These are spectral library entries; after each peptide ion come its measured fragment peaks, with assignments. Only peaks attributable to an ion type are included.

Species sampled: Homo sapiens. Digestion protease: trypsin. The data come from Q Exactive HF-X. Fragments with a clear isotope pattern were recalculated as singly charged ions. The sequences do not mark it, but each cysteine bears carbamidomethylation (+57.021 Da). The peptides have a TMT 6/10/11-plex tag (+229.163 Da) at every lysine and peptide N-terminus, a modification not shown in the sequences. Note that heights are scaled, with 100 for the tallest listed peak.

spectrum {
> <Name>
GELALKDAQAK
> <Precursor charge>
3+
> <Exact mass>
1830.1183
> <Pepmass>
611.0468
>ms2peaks
1831.1276,100 parent
1455.8575,2 b10
1427.8662,2 a10
1415.8990,2 y9
1384.8208,7 b9
1356.8260,2 a9
1302.8147,4 y8
1256.7627,2 b8
1231.7800,2 y7
1185.7255,20 b7
1118.6932,3 y6
1070.6978,3 b6
761.4366,4 y5
713.4406,2 b5
646.4091,11 y4
600.3555,6 b4
575.3720,3 y3
529.3187,4 b3
447.3129,6 y2
416.2346,6 b2
388.2397,2 a2
376.2758,16 y1
287.1916,2 b1
230.1704,36 tag ion
102.0550,2 imm. E
101.0709,2 imm. Q
}
Match confidence: firm

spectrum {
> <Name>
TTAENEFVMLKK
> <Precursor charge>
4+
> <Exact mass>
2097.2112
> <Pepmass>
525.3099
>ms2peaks
1352.8391,4 y7
1223.7964,39 y6
1076.7274,75 y5
1022.5026,4 b7
1005.4735,3 b7-NH3
977.6586,100 y4
875.4315,32 b6
858.4044,4 b6-NH3
847.4371,8 a6
846.6181,34 y3
746.3886,27 b5
733.5337,18 y2
718.3943,3 a5
632.3458,35 b4
604.3506,8 a4
503.3029,30 b3
432.2657,16 b2
414.2547,4 b2-H2O
376.2760,42 y1
331.2180,6 b1
244.0930,6 int EN
230.1704,36 tag ion
226.0824,7 int EN-H2O
120.0809,51 imm. F
104.0528,4 imm. M
102.0550,14 imm. E
}
Match confidence: firm

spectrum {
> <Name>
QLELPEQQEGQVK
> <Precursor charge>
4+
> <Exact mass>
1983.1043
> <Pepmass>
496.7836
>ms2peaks
713.4395,22 b4
660.4246,15 y4
643.3966,6 y4-NH3
600.3553,85 b3
586.3750,5 y3-NH3
572.3602,13 a3
483.2194,8 int PEQQ
475.3439,41 y2
471.3124,33 b2
376.2755,100 y1
358.2284,37 b1
355.1609,15 int PEQ
230.1702,48 tag ion
102.0548,16 imm. E
101.0708,11 imm. Q
}
Match confidence: firm

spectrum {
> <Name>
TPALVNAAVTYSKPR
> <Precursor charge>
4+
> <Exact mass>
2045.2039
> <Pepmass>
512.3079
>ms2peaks
1434.8267,5 y11
1335.7584,47 y10
1318.7321,12 y10-NH3
1221.7153,28 y9
1150.6783,57 y8
1079.6410,55 y7
980.5722,57 y6
963.5477,5 y6-NH3
879.5239,19 y5
716.4605,9 y4
711.4603,17 b5
612.3921,100 b4
584.3971,21 a4
499.3076,86 b3
471.3142,19 a3
331.2177,31 b1
272.1712,8 y2
257.1244,13 int NAA
255.1450,5 y2-NH3
242.1497,5 int AAV
230.1702,39 tag ion
214.1185,8 int VN
186.0873,19 int NA
175.1189,23 y1
158.0924,16 y1-NH3
136.0757,13 imm. Y
}
Match confidence: firm